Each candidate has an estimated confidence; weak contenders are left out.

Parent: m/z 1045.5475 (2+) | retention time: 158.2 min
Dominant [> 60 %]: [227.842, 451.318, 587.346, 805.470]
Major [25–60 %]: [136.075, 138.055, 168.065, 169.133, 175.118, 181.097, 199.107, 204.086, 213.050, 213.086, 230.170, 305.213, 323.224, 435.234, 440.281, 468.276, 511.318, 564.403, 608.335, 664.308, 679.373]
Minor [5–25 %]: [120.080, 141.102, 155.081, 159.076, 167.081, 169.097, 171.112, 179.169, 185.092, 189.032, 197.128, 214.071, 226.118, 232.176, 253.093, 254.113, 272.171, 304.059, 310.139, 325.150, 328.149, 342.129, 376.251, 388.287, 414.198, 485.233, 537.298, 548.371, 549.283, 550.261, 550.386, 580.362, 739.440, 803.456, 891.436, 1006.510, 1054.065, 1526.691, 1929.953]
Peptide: (tmtpro)-EDDLNSFNATDLK(tmtpro), good
Calculated mass: 2089.0825 Da
Precursor error: -1.0 ppm
Matched intensity: 15%
Bonds covered: 5 of 12
Fragment annotation: 451.318 = y1 | 564.403 = y2 | 549.283 = b2 | 664.308 = b3 | 891.436 = b5 | 1526.691 = b11 | 120.080 = Imm-F | 305.213 = tag ion

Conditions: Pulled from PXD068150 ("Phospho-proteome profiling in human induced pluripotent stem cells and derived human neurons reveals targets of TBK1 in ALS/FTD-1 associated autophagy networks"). Species: Homo sapiens. Conditions of this sample: method: TMTpro 18-plex, Orbitrap HCD MS2. The proteins had been digested by trypsin. For these spectra the fragmentation method was HCD.